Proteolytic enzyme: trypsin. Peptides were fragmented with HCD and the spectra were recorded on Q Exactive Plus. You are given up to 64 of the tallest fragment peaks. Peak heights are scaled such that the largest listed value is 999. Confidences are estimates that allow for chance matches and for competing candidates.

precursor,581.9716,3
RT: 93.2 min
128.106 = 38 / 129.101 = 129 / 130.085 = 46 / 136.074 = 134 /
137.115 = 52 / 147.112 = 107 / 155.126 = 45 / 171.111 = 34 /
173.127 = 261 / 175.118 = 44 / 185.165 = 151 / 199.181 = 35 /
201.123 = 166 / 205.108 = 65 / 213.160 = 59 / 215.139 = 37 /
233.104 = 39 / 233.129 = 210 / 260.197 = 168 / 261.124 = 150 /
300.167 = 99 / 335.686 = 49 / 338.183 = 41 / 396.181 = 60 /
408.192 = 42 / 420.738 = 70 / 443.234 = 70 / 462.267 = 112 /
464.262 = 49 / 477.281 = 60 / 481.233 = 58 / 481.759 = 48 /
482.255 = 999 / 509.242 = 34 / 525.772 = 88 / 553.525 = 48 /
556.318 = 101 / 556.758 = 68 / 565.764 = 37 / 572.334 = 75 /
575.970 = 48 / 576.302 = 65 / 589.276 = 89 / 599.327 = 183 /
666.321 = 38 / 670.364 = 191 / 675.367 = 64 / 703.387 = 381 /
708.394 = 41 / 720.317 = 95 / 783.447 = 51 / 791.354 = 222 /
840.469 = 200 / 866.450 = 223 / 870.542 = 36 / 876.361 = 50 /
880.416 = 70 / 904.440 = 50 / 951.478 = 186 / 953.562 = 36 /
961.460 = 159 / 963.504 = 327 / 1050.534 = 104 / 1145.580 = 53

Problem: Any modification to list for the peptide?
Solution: Modifications to report: none.

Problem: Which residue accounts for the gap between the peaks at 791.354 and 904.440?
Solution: gap=113.086; residue=leucine or isoleucine (L/I); residue mass=113.084

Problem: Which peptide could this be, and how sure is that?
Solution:
#1 REMTAMALGLAHSLSR, probability 99%

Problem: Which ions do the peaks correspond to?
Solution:
175.12: y1
462.27: y4
599.33: y5
300.17: y5++
670.36: y6
335.69: y6++
783.45: y7
840.47: y8
420.74: y8++
953.56: y9
477.28: y9++
589.28: b5
720.32: b6
791.35: b7
396.18: b7++
904.44: b8
961.46: b9
481.23: b9++
1145.58: b11
575.97: precursor-H2O+++
576.30: precursor-NH3+++
338.18: HSL internal